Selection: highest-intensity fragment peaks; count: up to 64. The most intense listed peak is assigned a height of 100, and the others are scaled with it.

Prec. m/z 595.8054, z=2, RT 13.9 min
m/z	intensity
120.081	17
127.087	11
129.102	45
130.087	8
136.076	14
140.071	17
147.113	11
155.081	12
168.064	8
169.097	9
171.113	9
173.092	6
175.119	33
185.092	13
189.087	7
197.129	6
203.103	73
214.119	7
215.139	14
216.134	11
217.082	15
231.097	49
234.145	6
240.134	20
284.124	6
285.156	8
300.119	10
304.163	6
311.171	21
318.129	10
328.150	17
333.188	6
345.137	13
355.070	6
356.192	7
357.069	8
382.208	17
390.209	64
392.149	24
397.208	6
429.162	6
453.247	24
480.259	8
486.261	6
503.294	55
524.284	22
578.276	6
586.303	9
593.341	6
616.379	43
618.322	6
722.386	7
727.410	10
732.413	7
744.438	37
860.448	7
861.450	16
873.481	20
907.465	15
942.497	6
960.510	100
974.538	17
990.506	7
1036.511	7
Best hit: TESEQLLGSAR, 99%
Molecular formula: C48H83N15O20; Theoretical neutral mass: 1189.5939 Da; Backbone bonds with an ion: 8 of 10; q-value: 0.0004; Neutral mass: 1189.596 Da
Fragment assignments: int LG 171.113; y1 175.119; int ES-CO 189.087; a2 203.103; int ES 217.082; b2 231.097; b3-H2O 300.119; b3 318.129; y3 333.188; y4 390.209; b4-H2O 429.162; y5 503.294; y6 616.379; y7-NH3 727.410; y7 744.438; y8 873.481; y9-H2O 942.497; y9 960.510

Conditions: Digestion enzyme: trypsin. Acquisition: HCD on Q Exactive HF.